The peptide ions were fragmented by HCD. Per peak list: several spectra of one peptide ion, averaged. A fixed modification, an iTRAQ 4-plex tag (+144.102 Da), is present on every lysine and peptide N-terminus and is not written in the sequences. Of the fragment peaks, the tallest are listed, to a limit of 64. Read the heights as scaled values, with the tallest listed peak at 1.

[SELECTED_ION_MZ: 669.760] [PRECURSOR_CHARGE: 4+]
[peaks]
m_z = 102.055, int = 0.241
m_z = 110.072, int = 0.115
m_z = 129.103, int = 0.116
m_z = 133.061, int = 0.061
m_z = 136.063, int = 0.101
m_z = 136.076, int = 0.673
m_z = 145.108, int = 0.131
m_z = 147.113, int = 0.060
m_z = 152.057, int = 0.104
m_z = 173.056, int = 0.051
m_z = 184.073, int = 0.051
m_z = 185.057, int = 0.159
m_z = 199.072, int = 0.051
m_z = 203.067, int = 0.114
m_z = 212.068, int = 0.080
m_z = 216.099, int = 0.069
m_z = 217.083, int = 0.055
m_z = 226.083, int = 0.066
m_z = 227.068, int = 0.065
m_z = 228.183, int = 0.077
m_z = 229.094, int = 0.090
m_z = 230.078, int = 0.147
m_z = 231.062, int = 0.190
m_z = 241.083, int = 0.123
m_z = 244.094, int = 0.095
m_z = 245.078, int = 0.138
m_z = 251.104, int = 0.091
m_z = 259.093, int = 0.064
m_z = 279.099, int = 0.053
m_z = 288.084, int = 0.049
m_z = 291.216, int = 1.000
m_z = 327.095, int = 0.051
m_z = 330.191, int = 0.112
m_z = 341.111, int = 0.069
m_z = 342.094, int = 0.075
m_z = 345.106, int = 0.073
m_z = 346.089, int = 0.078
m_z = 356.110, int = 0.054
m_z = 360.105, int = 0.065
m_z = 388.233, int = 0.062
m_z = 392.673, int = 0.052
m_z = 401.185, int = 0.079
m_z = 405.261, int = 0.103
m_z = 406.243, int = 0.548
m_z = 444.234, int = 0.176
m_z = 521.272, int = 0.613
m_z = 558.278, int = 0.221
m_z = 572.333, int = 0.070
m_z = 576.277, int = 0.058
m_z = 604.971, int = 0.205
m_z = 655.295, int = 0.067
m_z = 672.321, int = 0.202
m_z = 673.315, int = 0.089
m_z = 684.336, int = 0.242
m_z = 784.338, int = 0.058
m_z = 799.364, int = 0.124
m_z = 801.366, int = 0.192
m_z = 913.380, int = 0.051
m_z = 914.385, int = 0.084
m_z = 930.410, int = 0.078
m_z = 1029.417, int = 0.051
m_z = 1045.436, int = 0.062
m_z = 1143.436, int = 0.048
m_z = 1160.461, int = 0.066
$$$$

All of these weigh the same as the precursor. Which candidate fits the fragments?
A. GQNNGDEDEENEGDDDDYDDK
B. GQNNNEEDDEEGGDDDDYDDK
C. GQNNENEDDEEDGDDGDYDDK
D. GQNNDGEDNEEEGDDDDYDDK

Answer: B

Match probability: 99%
Fragment annotation:
y1 291.22
y2 406.24
y3 521.27
y4 684.34
y5 799.36
y6 914.39
y7 1029.42
b2 330.19
b3 444.23
b4 558.28
b5 672.32
b6 801.37
b7 930.41
b8 1045.44
b9 1160.46
y2-18 388.23
b5-17 655.30
b6-17 784.34
b7-17 913.38
b9-17 1143.44
int(GD) 173.06
int(DD-28) 203.07
int(NE-28) 216.10
int(ED-28) 217.08
int(NE-18) 226.08
int(ED-18) 227.07
int(NN) 229.09
int(GGD) 230.08
int(DD) 231.06
int(EE-18) 241.08
int(NE) 244.09
int(ED) 245.08
int(DY-28) 251.10
int(EE) 259.09
int(DY) 279.10
int(GDD) 288.08
int(EDD-18) 342.09
int(GGDD) 345.11
int(DDD) 346.09
int(EDD) 360.11
immonium E 102.06
immonium Y 136.08
cleaved tag 145.11
b5 13C 673.32